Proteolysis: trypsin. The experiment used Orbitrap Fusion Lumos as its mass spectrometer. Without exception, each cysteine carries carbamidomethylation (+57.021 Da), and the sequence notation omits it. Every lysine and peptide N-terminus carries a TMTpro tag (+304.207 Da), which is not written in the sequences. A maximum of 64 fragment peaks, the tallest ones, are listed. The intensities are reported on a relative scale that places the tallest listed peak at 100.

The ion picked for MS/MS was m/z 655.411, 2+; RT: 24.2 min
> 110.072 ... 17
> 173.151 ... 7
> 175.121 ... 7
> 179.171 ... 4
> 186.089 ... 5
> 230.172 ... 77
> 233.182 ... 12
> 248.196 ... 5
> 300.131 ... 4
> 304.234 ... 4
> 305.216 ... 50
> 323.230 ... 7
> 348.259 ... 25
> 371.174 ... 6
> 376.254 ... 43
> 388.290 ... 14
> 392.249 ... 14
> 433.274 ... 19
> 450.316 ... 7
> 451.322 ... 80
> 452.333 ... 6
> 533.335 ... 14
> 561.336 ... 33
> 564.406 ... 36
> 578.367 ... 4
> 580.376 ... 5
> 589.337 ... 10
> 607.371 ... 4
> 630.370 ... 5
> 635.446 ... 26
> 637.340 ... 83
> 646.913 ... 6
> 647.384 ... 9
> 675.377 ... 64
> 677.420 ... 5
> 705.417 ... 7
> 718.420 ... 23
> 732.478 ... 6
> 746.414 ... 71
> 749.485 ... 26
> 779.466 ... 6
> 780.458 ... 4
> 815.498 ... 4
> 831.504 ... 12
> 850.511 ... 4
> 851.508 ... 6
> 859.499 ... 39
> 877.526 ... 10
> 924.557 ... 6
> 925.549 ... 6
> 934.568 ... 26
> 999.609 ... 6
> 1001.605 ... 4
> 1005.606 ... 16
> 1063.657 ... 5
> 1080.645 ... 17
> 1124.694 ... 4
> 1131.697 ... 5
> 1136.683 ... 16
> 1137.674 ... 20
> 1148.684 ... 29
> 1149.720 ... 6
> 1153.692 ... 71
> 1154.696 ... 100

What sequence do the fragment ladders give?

The precursor has m/z 655.411 and charge 2+, which gives a neutral mass of 1308.807 Da.

y series, C-terminal residue first, counted from water plus a proton (19.018):
y1 451.322: +432.304 = K(+304.21)
y2 564.406: +113.084 = L/I
y3 635.446: +71.040 = A
y4 749.485: +114.039 = N
y6 934.568: +185.083 = a gap, perhaps A + N, or G + Q
Gap from the last y ion to MH+: 375.25 = A with the terminal +304.21

The b ions, taken from the N-terminus, build up from a proton (1.007):
b1 376.254: +375.247 = A with the terminal +304.21
b2 433.274: +57.020 = G
b3 561.336: +128.062 = Q
b4 675.377: +114.041 = N
b5 746.414: +71.037 = A
b6 859.499: +113.085 = L/I
What remains between the final b ion and the whole peptide (MH+, less water)? 432.31 = K(+304.21)

The spectrum is assigned to AGQNALK, calculated mass 1308.801 Da. Note that the steps do not separate L from I.

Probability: 99%
Assigned peaks: [(451.322, "y(1)"), (746.414, "b(5)"), (675.377, "b(4)"), (305.216, "intact tag"), (376.254, "b(1)"), (859.499, "b(6)"), (564.406, "y(2)"), (561.336, "b(3)"), (635.446, "y(3)"), (934.568, "y(6)"), (749.485, "y(4)"), (348.259, "a(1)"), (718.420, "a(5)"), (433.274, "b(2)"), (533.335, "a(3)"), (831.504, "a(6)"), (647.384, "a(4)"), (186.089, "int GQ"), (300.131, "int GQN")]